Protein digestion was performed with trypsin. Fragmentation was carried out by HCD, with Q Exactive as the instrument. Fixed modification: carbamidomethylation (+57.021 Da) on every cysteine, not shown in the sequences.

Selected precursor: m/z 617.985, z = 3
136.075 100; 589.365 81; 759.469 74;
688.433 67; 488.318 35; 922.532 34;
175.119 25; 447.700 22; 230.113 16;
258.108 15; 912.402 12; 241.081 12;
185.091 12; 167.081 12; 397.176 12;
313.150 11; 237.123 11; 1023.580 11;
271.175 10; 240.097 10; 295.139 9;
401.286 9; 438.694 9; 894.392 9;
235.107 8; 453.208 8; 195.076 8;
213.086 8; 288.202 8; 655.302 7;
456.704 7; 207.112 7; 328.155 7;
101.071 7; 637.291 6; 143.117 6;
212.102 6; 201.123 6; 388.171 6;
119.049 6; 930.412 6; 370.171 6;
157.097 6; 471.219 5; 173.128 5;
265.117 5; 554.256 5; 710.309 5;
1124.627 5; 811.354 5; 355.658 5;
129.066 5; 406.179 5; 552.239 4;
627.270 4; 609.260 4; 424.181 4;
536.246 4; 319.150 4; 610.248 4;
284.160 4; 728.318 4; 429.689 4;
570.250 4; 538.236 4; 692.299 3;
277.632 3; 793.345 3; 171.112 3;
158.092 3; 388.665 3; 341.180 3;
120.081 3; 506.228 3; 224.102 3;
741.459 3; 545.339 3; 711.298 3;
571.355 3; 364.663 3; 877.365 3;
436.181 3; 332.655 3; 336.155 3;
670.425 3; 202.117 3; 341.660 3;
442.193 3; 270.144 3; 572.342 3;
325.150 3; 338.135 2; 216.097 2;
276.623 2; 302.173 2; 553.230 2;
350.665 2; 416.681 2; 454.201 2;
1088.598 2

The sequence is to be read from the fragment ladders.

With a charge of 3+, the precursor at m/z 617.985 amounts to 1850.933 Da as a neutral molecule.

y fragments, read from the C-terminus, starting with one water and one proton (19.018):
y1 175.119: +156.101 = R
y2 288.202: +113.083 = L/I
y3 401.286: +113.084 = L/I
y4 488.318: +87.032 = S
y5 589.365: +101.047 = T
y6 688.433: +99.068 = V
y7 759.469: +71.036 = A
y8 922.532: +163.063 = Y
y9 1023.580: +101.048 = T
y10 1124.627: +101.047 = T
From the last y ion up to MH+: 727.31 = an unassigned stretch

b series, N-terminal residue first, counted from a proton (1.007):
b2 258.108: +257.101 = tentatively A + W, or C(+57.02) + P, or E + Q, order unknown
b4 442.193: +184.085 = tentatively P + S, order unknown
b5 570.250: +128.057 = Q
b6 627.270: +57.020 = G
b7 728.318: +101.048 = T
b9 930.412: +202.094 = tentatively A + M, or T + T, order unknown

Reading, N- to C-terminus: <257.101><184.085>QGTTTYAVTSLLR (unresolved stretches are given as masses). I and L are not distinguished.

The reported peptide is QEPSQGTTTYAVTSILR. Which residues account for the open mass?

- QE: calculated 257.101, observed 257.101
- PS: calculated 184.085, observed 184.085
Calculated mass 1850.937 Da; observed 1850.933 Da.

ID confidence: 99%
Interpreted peaks: 175.119 is y1, 288.202 is y2, 401.286 is y3, 488.318 is y4, 589.365 is y5, 688.433 is y6, 759.469 is y7, 922.532 is y8, 1023.580 is y9, 1124.627 is y10, 258.108 is b2, 442.193 is b4, 570.250 is b5, 627.270 is b6, 728.318 is b7, 930.412 is b9, 158.092 is y1-NH3, 271.175 is y2-NH3, 571.355 is y5-H2O, 572.342 is y5-NH3, 670.425 is y6-H2O, 741.459 is y7-H2O, 240.097 is b2-H2O, 241.081 is b2-NH3, 338.135 is b3-NH3, 424.181 is b4-H2O, 552.239 is b5-H2O, 609.260 is b6-H2O, 610.248 is b6-NH3, 710.309 is b7-H2O, 711.298 is b7-NH3, 811.354 is b8-H2O, 912.402 is b9-H2O, 101.071 is a1, 230.113 is a2, 143.117 is int(AV-CO), 157.097 is int(PS-CO), 167.081 is int(PS-H2O), 171.112 is int(AV), 173.128 is int(VT-CO), 185.091 is int(PS), 201.123 is int(VT), 207.112 is int(YA-CO), 216.097 is int(SQ), 235.107 is int(YA), 237.123 is int(TY-CO), 265.117 is int(TY), 284.160 is int(TSI-H2O), 295.139 is int(PSQ-H2O), 302.173 is int(TSI), 313.150 is int(PSQ), 336.155 is int(TYA), 370.171 is int(PSQG), 471.219 is int(PSQGT), 136.075 is immonium Y